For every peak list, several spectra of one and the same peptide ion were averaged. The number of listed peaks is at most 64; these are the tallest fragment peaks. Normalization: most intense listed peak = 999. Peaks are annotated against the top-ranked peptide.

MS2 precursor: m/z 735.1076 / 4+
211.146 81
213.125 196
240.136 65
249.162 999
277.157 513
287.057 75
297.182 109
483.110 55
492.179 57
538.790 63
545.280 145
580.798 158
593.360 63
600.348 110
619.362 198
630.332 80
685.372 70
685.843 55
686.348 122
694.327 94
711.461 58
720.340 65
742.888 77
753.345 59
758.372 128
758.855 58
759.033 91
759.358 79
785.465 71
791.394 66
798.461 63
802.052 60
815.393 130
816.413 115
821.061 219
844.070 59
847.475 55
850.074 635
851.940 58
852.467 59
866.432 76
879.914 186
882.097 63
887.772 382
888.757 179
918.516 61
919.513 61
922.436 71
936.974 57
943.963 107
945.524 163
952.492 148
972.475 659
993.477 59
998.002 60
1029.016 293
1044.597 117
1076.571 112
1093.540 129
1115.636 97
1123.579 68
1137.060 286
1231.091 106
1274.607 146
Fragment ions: 593.360 [y4], 297.182 [y4²⁺], 694.327 [y10²⁺], 758.855 [y11²⁺ +E], 815.393 [y12²⁺ +L], 879.914 [y13²⁺ +E], 943.963 [y14²⁺ +K], 972.475 [y15²⁺ +G], 1029.016 [y16²⁺ +I], 686.348 [y16³⁺], 1093.540 [y17²⁺ +E], 1137.060 [y18²⁺ +S], 758.372 [y18³⁺], 802.052 [y19³⁺ +M], 1231.091 [y20²⁺ +G], 821.061 [y20³⁺], 1274.607 [y21²⁺ +S], 850.074 [y21³⁺], 887.772 [y22³⁺ +I], 277.157 [b2 +YL], 888.757 [b22³⁺], 249.162 [a2], 759.358 [y11²⁺ isotope]
Best match: YLISGMSEIGKELESYWENDRYVR
Reliability: 99%
Molecular formula: C131H197N33O42S | Stretches of unproven order: Y1-L2, S15-D20, R21-Y22, V23-R24

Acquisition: Species: Escherichia coli. The spectra were recorded with HCD fragmentation.